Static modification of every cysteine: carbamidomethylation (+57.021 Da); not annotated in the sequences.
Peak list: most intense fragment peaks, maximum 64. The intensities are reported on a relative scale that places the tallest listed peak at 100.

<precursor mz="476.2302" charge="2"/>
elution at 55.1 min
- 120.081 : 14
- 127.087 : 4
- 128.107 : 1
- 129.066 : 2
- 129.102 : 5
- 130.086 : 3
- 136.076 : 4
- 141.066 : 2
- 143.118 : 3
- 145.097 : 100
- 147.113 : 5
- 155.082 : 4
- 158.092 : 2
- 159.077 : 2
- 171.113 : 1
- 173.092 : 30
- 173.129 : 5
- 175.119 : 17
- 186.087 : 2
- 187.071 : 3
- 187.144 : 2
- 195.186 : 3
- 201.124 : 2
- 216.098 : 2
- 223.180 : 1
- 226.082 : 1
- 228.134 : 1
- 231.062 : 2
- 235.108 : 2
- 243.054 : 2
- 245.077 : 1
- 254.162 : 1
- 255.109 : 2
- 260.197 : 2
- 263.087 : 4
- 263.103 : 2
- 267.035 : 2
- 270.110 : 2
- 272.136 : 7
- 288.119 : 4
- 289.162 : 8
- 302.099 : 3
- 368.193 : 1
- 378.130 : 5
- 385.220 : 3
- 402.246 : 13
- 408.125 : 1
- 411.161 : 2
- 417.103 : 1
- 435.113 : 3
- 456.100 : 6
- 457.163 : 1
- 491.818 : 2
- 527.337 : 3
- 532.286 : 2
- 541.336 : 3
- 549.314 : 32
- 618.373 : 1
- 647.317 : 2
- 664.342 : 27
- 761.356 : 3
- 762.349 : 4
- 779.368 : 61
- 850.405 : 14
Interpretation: TADDFLNR
Assignment confidence: 0.99
Other possibilities: none in contention
Chemical formula: C40H62N12O15; Theoretical neutral mass: 950.4458 Da; Error: +0.1 ppm; Intensity explained: 81%; Bonds covered: 7 of 7; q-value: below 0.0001; Source protein: Cyclin-H (CCNH, P51946); Species: Homo sapiens; Measured neutral mass: 950.446 Da; Order not fixed by the main ion series: none
Fragment ions:
  145.097 a2
  779.368 y6
  549.314 y4
  173.092 b2
  664.342 y5
  175.119 y1
  850.405 y7
  120.081 imm. F
  402.246 y3
  289.162 y2
  272.136 y2-NH3
  378.130 int DDF
  288.119 b3
  155.082 b2-H2O
  762.349 y6-NH3
  761.356 y6-H2O
  187.071 int AD
  302.099 int ADD
  385.220 y3-NH3
  158.092 y1-NH3
  159.077 int AD-CO
  231.062 int DD
  235.108 int DF-CO
  532.286 y4-NH3
  270.110 b3-H2O
  263.103 int DF
  647.317 y5-NH3
  228.134 int LN

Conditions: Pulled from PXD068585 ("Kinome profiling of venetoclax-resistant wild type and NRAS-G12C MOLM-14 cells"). Source species: Homo sapiens. Protein digestion was performed with trypsin. Run on Q Exactive HF, fragmented with HCD.